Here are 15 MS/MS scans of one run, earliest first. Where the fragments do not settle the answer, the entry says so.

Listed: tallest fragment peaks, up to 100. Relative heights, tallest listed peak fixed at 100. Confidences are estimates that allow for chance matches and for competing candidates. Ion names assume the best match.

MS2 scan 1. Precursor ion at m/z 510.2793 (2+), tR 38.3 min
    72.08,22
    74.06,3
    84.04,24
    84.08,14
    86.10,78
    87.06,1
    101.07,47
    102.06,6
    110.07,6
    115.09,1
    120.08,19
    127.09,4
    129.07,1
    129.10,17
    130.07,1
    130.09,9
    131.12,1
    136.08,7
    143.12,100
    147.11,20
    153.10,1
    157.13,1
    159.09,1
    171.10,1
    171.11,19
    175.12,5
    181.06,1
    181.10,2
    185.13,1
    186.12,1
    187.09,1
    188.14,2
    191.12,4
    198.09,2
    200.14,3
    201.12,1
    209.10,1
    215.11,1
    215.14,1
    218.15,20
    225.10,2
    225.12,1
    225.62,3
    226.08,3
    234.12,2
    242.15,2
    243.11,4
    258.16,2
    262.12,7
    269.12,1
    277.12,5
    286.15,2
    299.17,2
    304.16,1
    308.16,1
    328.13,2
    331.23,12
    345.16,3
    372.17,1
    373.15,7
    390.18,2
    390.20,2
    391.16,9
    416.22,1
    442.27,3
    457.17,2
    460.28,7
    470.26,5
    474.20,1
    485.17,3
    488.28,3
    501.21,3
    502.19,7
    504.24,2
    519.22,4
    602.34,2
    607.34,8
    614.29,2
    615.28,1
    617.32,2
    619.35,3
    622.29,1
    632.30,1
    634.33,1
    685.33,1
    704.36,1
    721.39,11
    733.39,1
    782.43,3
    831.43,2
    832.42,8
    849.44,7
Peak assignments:
- imm(E-H2O), 84.04
- imm(K-NH3), 84.08
- imm(L/I), 86.10
- imm(N), 87.06
- imm(Q), 101.07
- imm(E), 102.06
- imm(F), 120.08
- y1-H2O, 129.10
- y1-NH3, 130.09
- a2, 143.12
- y1, 147.11
- b2-H2O, 153.10
- IA-CO internal, 157.13
- b2, 171.11
- IA internal, 185.13
- y2-H2O, 200.14
- y2-NH3, 201.12
- QN-CO internal, 215.11
- y2, 218.15
- NF-CO internal, 234.12
- LQ internal, 242.15
- QN internal, 243.11
- NF internal, 262.12
- FE internal, 277.12
- b3, 299.17
- y3, 331.23
- NFE-H2O internal, 373.15
- QNF internal, 390.18
- FEI internal, 390.20
- NFE internal, 391.16
- y7-H2O++, 416.22
- y4-H2O, 442.27
- y4, 460.28
- NFEI internal, 504.24
- QNFE internal, 519.22
- y5, 607.34
- y6-NH3, 704.36
- y6, 721.39
- y7-H2O, 831.43
- y7-NH3, 832.42
- y7, 849.44
Candidate: GLQNFEIAK [0.99]

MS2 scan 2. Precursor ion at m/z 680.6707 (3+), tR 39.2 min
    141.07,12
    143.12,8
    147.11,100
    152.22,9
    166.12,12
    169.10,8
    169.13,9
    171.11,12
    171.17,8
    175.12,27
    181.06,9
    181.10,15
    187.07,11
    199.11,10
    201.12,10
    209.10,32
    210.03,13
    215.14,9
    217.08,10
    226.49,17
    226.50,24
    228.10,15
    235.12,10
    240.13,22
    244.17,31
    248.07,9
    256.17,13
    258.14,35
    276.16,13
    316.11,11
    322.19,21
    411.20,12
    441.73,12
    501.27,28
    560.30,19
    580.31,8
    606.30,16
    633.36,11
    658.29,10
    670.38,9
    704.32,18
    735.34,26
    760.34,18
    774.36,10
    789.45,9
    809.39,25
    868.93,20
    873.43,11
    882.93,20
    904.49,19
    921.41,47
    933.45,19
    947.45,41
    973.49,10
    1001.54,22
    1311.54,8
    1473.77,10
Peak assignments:
- y1, 147.11
- y2-H2O, 258.14
- y2, 276.16
- EAD internal, 316.11
- y9++, 560.30
- b6, 606.30
- y5, 633.36
- b13++, 704.32
- b7, 735.34
- y6, 789.45
- b15++, 809.39
- b16++, 882.93
- b9, 921.41
- y17-H2O++, 933.45
- b17++, 947.45
Candidate: RTFGSGEADC(cam)GLRPLFEK [0.90]

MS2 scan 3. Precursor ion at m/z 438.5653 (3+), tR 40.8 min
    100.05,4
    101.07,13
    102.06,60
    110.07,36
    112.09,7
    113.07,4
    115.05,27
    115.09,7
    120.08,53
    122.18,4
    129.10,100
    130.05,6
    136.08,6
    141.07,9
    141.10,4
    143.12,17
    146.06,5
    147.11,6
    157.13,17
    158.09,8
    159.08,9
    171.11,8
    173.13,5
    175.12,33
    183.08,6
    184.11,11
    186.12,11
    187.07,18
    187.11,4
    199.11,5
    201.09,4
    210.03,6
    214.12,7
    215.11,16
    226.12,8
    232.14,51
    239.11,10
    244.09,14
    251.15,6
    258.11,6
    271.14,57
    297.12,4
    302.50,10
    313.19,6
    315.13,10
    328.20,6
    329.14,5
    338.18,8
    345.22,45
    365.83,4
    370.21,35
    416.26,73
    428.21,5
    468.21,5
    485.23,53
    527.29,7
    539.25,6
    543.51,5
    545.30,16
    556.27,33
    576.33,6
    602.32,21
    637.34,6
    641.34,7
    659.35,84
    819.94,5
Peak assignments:
- imm(E), 102.06
- imm(R-NH3), 112.09
- GG internal, 115.05
- a1, 129.10
- AV-CO internal, 143.12
- y1-NH3, 158.09
- DA-CO internal, 159.08
- AV internal, 171.11
- y1, 175.12
- EA-H2O internal, 183.08
- NV-CO internal, 186.12
- DA internal, 187.07
- EA internal, 201.09
- NV internal, 214.12
- y2-NH3, 215.11
- y2, 232.14
- GGE internal, 244.09
- GEA internal, 258.11
- b2, 271.14
- GGEA internal, 315.13
- y3-NH3, 328.20
- NVD internal, 329.14
- y3, 345.22
- b3, 370.21
- y4, 416.26
- b4-NH3, 468.21
- b4, 485.23
- y5-H2O, 527.29
- b5-NH3, 539.25
- y5, 545.30
- b5, 556.27
- y6, 602.32
- y7-H2O, 641.34
- y7, 659.35
Candidate: (cam)-VNVDAVGGEALGR [0.75]

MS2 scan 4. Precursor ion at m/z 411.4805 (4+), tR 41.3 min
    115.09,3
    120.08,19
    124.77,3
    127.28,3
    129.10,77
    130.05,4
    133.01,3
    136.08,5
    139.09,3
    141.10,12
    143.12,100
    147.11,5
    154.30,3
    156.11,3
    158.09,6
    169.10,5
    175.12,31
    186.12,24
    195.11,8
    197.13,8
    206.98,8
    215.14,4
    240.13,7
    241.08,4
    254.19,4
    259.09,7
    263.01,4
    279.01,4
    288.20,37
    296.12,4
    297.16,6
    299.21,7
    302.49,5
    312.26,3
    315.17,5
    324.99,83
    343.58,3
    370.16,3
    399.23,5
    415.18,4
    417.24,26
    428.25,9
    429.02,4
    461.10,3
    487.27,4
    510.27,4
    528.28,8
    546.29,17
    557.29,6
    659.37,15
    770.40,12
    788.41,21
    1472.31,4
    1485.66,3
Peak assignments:
- b2-H2O++, 141.10
- a1, 143.12
- y1-NH3, 158.09
- y1, 175.12
- GK internal, 186.12
- EE-H2O internal, 241.08
- EE internal, 259.09
- y2, 288.20
- GKE-H2O internal, 297.16
- b2, 299.21
- GKE internal, 315.17
- y3-H2O, 399.23
- y3, 417.24
- b3, 428.25
- y8++, 487.27
- y4-H2O, 528.28
- y4, 546.29
- b4, 557.29
- y5, 659.37
- y6-H2O, 770.40
- y6, 788.41
Candidate: (cam)-LKEEIGKELEELR [0.65]; alternatively LK(cam)EEIGKELEELR [0.05]
The peaks do not settle the modification site.

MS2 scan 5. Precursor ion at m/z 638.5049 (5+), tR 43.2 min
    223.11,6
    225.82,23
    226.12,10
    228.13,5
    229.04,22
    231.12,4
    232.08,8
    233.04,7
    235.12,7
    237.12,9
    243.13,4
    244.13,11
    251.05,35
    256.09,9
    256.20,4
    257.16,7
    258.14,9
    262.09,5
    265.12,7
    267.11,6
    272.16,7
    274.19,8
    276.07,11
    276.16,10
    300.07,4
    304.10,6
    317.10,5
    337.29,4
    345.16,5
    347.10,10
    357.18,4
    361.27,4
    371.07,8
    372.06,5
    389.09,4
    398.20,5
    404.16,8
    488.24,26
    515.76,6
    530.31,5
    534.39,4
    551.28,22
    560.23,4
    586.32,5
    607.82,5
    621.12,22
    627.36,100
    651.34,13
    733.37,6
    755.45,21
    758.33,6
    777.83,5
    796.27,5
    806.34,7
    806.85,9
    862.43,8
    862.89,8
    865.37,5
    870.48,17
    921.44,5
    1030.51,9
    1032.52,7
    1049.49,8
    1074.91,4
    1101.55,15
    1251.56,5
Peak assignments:
- b3, 228.13
- y2-NH3, 257.16
- SIA internal, 272.16
- y2, 274.19
- GDM internal, 304.10
- IAC(cam) internal, 345.16
- AC(cam)D internal, 347.10
- ENL internal, 357.18
- C(cam)DK internal, 404.16
- y8++, 515.76
- y4, 530.31
- y9++, 551.28
- y10++, 607.82
- y5, 627.36
- y11++, 651.34
- y6, 755.45
- b7, 758.33
- b14++, 806.34
- b14++ isotope, 806.85
- b15++, 862.89
- y7, 870.48
- y8, 1030.51
- y9, 1101.55
Candidate: GIGDMFHEKHESENLYSIAC(cam)DKPQQVR [0.99]

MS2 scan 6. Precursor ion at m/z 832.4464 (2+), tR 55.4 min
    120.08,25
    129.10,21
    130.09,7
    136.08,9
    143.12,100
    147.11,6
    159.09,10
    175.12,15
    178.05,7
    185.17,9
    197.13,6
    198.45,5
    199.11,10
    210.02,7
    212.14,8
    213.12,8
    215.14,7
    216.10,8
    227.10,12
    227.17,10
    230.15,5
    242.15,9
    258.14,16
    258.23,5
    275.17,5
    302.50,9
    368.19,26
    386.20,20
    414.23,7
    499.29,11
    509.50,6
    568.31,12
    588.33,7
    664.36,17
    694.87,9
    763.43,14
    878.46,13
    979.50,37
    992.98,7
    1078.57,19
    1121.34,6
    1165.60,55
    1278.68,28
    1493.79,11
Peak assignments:
- a1, 143.12
- y1, 175.12
- SQ internal, 216.10
- a2, 230.15
- QL internal, 242.15
- b2, 258.14
- b3-H2O, 368.19
- b3, 386.20
- b4, 499.29
- b5-H2O, 568.31
- y6, 664.36
- y13-H2O++, 694.87
- y7, 763.43
- y8, 878.46
- y9, 979.50
- y10, 1078.57
- y11, 1165.60
- y12, 1278.68
Candidate: (cam)-LSQLSVTDVTTSSLR [0.70]

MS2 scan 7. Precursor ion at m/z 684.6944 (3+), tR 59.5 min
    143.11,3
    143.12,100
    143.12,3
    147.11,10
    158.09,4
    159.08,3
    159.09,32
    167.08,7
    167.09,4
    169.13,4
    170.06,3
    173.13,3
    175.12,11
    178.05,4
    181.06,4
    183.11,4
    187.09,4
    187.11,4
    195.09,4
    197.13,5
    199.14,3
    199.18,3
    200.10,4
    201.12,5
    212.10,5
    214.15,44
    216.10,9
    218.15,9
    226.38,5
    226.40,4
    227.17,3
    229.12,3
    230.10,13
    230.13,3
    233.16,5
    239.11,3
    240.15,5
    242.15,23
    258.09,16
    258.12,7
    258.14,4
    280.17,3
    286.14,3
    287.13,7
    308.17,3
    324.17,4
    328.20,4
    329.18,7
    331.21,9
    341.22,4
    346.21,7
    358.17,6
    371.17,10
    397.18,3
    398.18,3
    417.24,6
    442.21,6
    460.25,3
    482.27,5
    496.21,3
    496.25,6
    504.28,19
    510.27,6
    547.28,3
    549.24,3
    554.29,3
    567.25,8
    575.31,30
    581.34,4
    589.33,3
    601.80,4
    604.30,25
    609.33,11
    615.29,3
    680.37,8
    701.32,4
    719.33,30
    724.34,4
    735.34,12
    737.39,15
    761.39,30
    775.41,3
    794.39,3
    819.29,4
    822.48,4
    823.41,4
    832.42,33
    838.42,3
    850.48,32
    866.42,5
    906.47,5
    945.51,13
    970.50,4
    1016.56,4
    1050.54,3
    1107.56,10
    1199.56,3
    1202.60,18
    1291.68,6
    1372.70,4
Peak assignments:
- a1, 143.12
- y1, 147.11
- AS internal, 159.08
- imm(W), 159.09
- HG-CO internal, 167.09
- HG internal, 195.09
- AQ internal, 200.10
- y2-NH3, 201.12
- a2, 214.15
- y2, 218.15
- PC(cam)-CO internal, 230.10
- AW-CO internal, 230.13
- TH internal, 239.11
- b2, 242.15
- PC(cam) internal, 258.09
- AW internal, 258.12
- SAQ internal, 287.13
- HGL internal, 308.17
- y3-H2O, 328.20
- y3-NH3, 329.18
- b3, 341.22
- y3, 346.21
- ASAQ internal, 358.17
- LPC(cam) internal, 371.17
- TTHG internal, 397.18
- y4, 417.24
- PC(cam)LA internal, 442.21
- y5, 504.28
- b10++, 554.29
- y6, 575.31
- y11++, 601.80
- b6, 680.37
- b7, 737.39
- y7, 761.39
- a8, 822.48
- y8, 832.42
- b8, 850.48
- y9, 945.51
- b10, 1107.56
- y11, 1202.60
- b12, 1291.68
- y13, 1372.70
Candidate: (cam)-LAVTTHGLPC(cam)LAWASAQAK [0.75]

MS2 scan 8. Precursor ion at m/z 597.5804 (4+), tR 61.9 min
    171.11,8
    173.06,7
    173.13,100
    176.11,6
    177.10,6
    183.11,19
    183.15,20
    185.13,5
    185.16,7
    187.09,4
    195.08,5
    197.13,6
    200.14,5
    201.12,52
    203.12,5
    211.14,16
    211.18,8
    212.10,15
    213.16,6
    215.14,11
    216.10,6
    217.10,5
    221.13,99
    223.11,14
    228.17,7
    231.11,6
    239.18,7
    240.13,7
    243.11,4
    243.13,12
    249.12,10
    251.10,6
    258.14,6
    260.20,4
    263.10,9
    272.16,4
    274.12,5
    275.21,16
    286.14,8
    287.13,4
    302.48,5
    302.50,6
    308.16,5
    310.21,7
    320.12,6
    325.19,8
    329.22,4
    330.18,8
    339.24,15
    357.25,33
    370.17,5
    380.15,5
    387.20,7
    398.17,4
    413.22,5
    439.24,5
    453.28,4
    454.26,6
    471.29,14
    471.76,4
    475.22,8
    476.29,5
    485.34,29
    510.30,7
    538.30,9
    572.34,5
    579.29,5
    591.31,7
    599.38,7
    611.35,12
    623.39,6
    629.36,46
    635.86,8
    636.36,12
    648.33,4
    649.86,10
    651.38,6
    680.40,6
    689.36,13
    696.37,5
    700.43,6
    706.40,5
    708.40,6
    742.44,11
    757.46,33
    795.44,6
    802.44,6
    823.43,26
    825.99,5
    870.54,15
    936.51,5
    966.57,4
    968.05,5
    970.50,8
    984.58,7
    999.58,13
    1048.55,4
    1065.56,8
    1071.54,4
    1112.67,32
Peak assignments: no ion series assigned
Candidate: unknown

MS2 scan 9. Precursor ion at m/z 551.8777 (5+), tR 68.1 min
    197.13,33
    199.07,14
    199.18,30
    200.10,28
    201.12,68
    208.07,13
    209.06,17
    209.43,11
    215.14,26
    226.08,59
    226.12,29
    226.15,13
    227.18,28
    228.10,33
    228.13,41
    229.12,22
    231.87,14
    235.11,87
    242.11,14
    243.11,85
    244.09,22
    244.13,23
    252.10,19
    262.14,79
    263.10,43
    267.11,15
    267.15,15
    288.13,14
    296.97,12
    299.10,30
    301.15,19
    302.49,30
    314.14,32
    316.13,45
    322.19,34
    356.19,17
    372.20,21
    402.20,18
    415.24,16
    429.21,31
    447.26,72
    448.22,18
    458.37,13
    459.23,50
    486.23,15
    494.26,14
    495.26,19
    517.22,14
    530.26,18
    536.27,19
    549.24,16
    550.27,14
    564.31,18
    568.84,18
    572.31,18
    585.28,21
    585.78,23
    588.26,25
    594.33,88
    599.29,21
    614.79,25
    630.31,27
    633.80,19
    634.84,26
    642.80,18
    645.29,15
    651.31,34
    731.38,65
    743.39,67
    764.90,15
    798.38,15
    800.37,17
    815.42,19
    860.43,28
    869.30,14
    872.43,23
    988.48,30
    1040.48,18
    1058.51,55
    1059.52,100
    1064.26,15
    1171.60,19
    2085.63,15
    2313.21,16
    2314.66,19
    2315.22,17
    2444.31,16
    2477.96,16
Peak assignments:
- y2-H2O, 244.13
- y2, 262.14
- GKD internal, 301.15
- NQA internal, 314.14
- LNQ internal, 356.19
- IWE internal, 429.21
- y4, 447.26
- b9-H2O++, 448.22
- y8-NH3++, 486.23
- y9++, 530.26
- b10++, 550.27
- y10-H2O++, 585.28
- y10-NH3++, 585.78
- y5, 594.33
- b11++, 614.79
- y11-NH3++, 642.80
- y11++, 651.31
- y6, 731.38
- b8, 800.37
- y7, 860.43
- y8, 988.48
- y9, 1059.52
Candidate: SMGGKED(-h2o)LIWELLNQAQEHFGKDK [0.15]; alternatively S(-h2o)MGGKEDLIWELLNQAQEHFGKDK [0.10]; alternatively SMGGKE(-h2o)DLIWELLNQAQEHFGKDK [0.10]
The peaks do not settle the modification site.

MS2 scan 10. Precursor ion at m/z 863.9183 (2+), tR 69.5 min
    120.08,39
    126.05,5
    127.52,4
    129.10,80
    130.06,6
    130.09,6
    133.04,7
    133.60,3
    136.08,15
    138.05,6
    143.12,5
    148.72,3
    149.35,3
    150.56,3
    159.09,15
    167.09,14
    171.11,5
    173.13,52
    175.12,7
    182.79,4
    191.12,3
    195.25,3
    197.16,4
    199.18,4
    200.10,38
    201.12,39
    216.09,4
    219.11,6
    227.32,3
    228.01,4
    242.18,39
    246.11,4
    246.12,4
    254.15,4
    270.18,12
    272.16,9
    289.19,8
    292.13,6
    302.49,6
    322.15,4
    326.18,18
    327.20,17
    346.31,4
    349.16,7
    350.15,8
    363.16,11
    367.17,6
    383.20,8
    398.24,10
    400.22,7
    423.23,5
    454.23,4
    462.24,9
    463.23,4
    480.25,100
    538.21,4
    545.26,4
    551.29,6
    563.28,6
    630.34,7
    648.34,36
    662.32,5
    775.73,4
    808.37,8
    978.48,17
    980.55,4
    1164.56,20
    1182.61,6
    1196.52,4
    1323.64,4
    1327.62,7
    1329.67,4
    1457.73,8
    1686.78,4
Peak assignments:
- imm(C(cam)), 133.04
- imm(Y), 136.08
- LG-CO internal, 143.12
- imm(W), 159.09
- LG internal, 171.11
- a2, 173.13
- AQ internal, 200.10
- b2, 201.12
- b3-H2O, 254.15
- b3, 272.16
- QY internal, 292.13
- YW-CO internal, 322.15
- y2, 326.18
- PGH(cam) internal, 349.16
- YW internal, 350.15
- AQY internal, 363.16
- y3, 383.20
- b4, 400.22
- y4-H2O, 462.24
- YWL internal, 463.23
- y4, 480.25
- b5-H2O, 545.26
- y5, 551.29
- b5, 563.28
- y6, 648.34
- y7, 808.37
- y9, 978.48
- y10, 1164.56
- y11, 1327.62
Candidate: SIAQYWLGC(cam)PAPGH(cam)L [0.75]

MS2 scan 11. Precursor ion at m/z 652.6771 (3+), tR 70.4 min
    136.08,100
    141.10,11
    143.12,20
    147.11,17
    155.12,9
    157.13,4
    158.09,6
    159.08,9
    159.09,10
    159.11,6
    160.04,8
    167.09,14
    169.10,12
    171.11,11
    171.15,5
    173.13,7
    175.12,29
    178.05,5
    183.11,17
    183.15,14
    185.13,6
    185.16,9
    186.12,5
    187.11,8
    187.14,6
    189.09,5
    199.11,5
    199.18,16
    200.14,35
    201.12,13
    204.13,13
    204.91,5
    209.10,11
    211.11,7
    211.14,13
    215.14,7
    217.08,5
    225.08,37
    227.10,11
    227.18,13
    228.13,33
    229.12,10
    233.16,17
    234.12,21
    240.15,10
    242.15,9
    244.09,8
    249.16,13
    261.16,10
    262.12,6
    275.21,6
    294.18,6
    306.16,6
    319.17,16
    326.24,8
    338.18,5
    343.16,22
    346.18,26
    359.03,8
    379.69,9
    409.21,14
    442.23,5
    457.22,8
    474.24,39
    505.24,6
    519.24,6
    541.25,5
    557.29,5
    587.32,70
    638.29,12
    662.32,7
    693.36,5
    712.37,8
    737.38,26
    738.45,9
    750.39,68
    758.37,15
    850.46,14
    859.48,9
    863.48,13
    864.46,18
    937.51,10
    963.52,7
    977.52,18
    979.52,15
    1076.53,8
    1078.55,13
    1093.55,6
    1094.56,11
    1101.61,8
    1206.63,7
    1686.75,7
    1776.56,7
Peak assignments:
- imm(Y), 136.08
- y1-NH3, 158.09
- y1, 175.12
- a2, 183.15
- b2, 211.14
- PPV internal, 294.18
- y3, 346.18
- y4-NH3, 457.22
- y4, 474.24
- y5, 587.32
- b7, 737.38
- y6, 750.39
- b8, 850.46
- y7, 863.48
- y8, 977.52
- b9, 979.52
- b10-NH3, 1076.53
- b10, 1093.55
- b11, 1206.63
Candidate: IPPVNTN(deam)LENLYLQGNR [0.55]; alternatively IPPVN(deam)TNLENLYLQGNR [0.40]
The peaks do not settle the modification site.

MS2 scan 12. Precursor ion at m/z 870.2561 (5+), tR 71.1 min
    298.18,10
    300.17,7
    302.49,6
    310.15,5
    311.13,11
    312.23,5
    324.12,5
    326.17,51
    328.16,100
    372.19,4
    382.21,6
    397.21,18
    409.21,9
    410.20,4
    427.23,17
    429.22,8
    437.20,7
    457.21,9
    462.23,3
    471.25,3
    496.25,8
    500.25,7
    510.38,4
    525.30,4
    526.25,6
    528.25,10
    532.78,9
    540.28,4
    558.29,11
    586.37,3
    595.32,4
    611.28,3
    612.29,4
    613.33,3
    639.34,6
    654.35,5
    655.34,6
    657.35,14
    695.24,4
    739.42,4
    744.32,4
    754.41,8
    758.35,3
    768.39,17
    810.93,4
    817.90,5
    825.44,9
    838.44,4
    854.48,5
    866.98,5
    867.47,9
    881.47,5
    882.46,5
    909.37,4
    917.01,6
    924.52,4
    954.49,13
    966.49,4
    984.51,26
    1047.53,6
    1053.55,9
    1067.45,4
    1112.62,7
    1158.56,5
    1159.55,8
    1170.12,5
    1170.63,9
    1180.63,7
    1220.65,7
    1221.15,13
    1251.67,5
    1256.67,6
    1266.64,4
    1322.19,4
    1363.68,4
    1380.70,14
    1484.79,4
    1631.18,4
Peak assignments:
- a3, 300.17
- b3-H2O, 310.15
- b3-NH3, 311.13
- EPV internal, 326.17
- b3, 328.16
- NKE internal, 372.19
- EPVA internal, 397.21
- b4-NH3, 410.20
- b4, 427.23
- PDIM internal, 457.21
- VNKE internal, 471.25
- b5-H2O, 496.25
- PDIMA internal, 528.25
- y9++, 532.78
- b6-H2O, 595.32
- b6, 613.33
- b8-NH3, 838.44
- y15++, 866.98
- y24+++, 881.47
- b18++, 954.49
- b9-H2O, 966.49
- b9, 984.51
- y9-NH3, 1047.53
- y20++, 1112.62
- y21++, 1170.12
- y21++ isotope, 1170.63
- b11, 1180.63
- y22++, 1220.65
- y22++ isotope, 1221.15
- b12, 1251.67
- b13-NH3, 1363.68
- b13, 1380.70
Candidate: NNVVSVNKEPVAEPDIMATN(deam)GVVHVITNVLQPPANRPQER [0.60]; alternatively NNVVSVNKEPVAEPDIMATNGVVHVITN(deam)VLQPPANRPQER [0.20]; alternatively NNVVSVNKEPVAEPDIMATNGVVHVITNVLQ(deam)PPANRPQER [0.05]
The peaks do not settle the modification site.

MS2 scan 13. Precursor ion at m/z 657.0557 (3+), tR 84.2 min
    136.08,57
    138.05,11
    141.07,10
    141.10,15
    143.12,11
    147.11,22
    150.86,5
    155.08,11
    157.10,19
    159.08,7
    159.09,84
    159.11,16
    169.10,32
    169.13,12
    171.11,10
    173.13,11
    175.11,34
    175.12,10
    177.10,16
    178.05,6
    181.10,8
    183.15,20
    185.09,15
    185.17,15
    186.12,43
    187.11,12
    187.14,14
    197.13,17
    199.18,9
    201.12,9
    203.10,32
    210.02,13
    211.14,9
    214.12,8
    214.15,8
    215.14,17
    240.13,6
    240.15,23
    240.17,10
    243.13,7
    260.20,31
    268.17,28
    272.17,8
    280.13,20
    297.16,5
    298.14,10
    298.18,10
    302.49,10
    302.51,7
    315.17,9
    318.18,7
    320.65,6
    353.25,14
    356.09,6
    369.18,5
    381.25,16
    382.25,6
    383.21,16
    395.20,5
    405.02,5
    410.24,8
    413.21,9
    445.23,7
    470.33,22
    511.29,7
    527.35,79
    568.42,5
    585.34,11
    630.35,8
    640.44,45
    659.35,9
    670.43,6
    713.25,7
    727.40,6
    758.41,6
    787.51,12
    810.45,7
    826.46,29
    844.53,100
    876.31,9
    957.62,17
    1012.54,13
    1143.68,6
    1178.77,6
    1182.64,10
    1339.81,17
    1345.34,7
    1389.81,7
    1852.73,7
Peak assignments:
- LG-CO internal, 143.12
- y1, 147.11
- GP internal, 155.08
- imm(W), 159.09
- PV-CO internal, 169.13
- LG internal, 171.11
- a2, 175.11
- PI-CO internal, 183.15
- b2-H2O, 185.09
- y3++, 187.14
- PV internal, 197.13
- b2, 203.10
- PI internal, 211.14
- TI internal, 215.14
- IE internal, 243.13
- y2, 260.20
- LGP internal, 268.17
- EK(cam)-H2O internal, 297.16
- b3-H2O, 298.18
- EK(cam) internal, 315.17
- LGF internal, 318.18
- LGPI internal, 381.25
- K(cam)PV internal, 382.25
- PVW internal, 383.21
- b4, 445.23
- y4, 470.33
- EK(cam)PV internal, 511.29
- y5, 527.35
- b5, 630.35
- y6, 640.44
- b6, 727.40
- y7, 787.51
- b7, 826.46
- y8, 844.53
- y9, 957.62
- b8, 1012.54
- y10, 1143.68
- b10, 1182.64
- y12, 1339.81
Candidate: TTIEK(cam)PVWLGFLGPIIK [0.70]; alternatively TTIE(cam)KPVWLGFLGPIIK [0.05]
The peaks do not settle the modification site.

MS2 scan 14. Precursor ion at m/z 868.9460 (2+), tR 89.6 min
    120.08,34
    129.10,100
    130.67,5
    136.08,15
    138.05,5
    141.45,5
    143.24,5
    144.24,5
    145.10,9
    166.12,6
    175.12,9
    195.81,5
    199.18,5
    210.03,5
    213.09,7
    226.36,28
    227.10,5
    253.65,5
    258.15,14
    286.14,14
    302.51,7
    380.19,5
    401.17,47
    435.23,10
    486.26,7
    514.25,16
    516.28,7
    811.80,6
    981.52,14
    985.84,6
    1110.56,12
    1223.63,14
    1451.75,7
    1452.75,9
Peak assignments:
- imm(F), 120.08
- a1, 129.10
- imm(Y), 136.08
- y1, 175.12
- a2, 258.15
- b2, 286.14
- b3, 401.17
- y3, 435.23
- a4, 486.26
- b4, 514.25
- y8, 981.52
- y9, 1110.56
- y10, 1223.63
- y12, 1451.75
- y12 isotope, 1452.75
Candidate: (cam)-VEDIIEAINTFPYR [0.65]; alternatively VE(cam)DIIEAINTFPYR [0.05]
The peaks do not settle the modification site.

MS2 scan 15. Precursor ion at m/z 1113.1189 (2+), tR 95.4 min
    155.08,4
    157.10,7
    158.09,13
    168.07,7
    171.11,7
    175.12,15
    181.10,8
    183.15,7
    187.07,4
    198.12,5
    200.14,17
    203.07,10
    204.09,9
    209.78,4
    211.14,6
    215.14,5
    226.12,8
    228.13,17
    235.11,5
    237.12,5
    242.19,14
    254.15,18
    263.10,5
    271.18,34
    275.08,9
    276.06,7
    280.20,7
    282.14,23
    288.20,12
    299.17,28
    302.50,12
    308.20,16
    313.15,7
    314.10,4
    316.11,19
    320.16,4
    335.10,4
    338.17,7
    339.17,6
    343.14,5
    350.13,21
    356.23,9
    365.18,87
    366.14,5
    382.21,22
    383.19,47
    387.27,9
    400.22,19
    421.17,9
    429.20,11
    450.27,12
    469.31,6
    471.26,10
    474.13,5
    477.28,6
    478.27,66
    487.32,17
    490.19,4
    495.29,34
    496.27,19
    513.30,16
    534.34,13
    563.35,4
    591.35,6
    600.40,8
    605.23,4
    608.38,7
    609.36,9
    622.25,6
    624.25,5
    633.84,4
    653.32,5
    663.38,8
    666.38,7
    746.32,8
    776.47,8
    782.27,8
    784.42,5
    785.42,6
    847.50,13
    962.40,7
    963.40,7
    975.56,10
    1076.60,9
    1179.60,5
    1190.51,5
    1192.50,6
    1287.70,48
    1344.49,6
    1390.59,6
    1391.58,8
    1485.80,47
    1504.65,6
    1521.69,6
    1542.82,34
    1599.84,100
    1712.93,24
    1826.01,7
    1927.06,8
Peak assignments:
- GP internal, 155.08
- a1, 158.09
- LG internal, 171.11
- y1, 175.12
- LT internal, 215.14
- LGG internal, 228.13
- a2, 271.18
- b2-NH3, 282.14
- y2, 288.20
- b2, 299.17
- TPN internal, 313.15
- b3-H2O, 382.21
- b3-NH3, 383.19
- y3, 387.27
- b3, 400.22
- b4-H2O, 495.29
- b4-NH3, 496.27
- b4, 513.30
- y4, 534.34
- b5-H2O, 608.38
- b5-NH3, 609.36
- y5, 663.38
- b6-NH3, 666.38
- y6, 776.47
- y7, 847.50
- y9, 975.56
- y10, 1076.60
- y12, 1287.70
- y14, 1485.80
- y15, 1542.82
- y16, 1599.84
- y17, 1712.93
- y18, 1826.01
- y19, 1927.06
Candidate: (cam)-QLTLLGGPTPNTGAALEFVLR [0.30]

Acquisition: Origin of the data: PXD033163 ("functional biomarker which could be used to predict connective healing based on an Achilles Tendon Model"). The sample is from Homo sapiens. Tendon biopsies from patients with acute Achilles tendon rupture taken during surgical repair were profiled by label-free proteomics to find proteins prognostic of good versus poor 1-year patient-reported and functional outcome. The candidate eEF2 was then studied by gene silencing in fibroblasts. Conditions of this sample: material: Achilles tendon biopsy; clinical group: acute Achilles tendon rupture; method: C18 nanoLC, Q Exactive HF, data-dependent HCD. enzyme=trypsin. The technique used to fragment the peptides was HCD.